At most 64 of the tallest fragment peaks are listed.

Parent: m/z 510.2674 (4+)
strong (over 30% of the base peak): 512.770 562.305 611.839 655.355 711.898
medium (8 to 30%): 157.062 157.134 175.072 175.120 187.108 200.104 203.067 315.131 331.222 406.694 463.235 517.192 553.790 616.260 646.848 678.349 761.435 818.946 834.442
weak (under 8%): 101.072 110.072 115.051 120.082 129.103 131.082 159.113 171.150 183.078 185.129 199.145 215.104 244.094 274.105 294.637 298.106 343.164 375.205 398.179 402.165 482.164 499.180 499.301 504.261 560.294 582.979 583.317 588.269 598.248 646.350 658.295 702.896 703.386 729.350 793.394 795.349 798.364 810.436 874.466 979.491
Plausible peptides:
1. SDAQDVLSVVVIHDNDRR: 0.99
Molecular formula: C84H140N28O31 | Theoretical neutral mass: 2037.0239 Da | Intensity explained: 84% | Bonds covered: 14 of 17 | Protein: Chemotaxis protein CheA (cheA-3, Q72AC5) | Residues: 1014-1031 | Neutral mass: 2037.040 Da | Order not fixed by the main ion series: S1-D2, H13-D14, N15-D16
Matched peaks: {"y11²⁺": 655.355, "y9²⁺": 562.305, "y8²⁺": 512.770, "y12²⁺": 711.898, "y10²⁺": 611.839, "y7²⁺": 463.235, "y14²⁺": 818.946, "b2": 203.067, "y2": 331.222, "b5": 517.192, "int SV": 187.108, "int DAQ": 315.131, "y6²⁺": 406.694, "b6": 616.260, "a2": 175.072, "y1": 175.120, "y11-NH3²⁺": 646.848, "y9-NH3²⁺": 553.790, "y13²⁺": 761.435, "int AQ": 200.104, "y4": 560.294, "b3": 274.105, "int SV-CO": 159.113, "y12-NH3²⁺": 703.386, "int DV": 215.104, "int HDND": 482.164, "y11-H2O²⁺": 646.350, "y12-H2O²⁺": 702.896, "y15-NH3²⁺": 874.466, "y8-NH3²⁺": 504.261, "b5-H2O": 499.180, "y6-NH3²⁺": 398.179, "y6-NH3": 795.349, "int QD": 244.094, "imm. Q": 101.072, "y9³⁺": 375.205, "b6-H2O": 598.248, "int VV-CO": 171.150, "b4": 402.165, "b7": 729.350, "int VV": 199.145, "b8-H2O": 798.364, "imm. H": 110.072, "int QDV": 343.164, "y5-NH3": 658.295, "a6": 588.269, "y14-NH3²⁺": 810.436}

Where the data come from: Organisms in this study: Nitratidesulfovibrio vulgaris str. Hildenborough and Methanococcus maripaludis S2. Experimental condition: material: whole cells; medium: CCMA medium, anaerobic, 37 °C; time: stationary phase. Protease for the digest: trypsin. Instrument and fragmentation method: Orbitrap Exploris 480, HCD.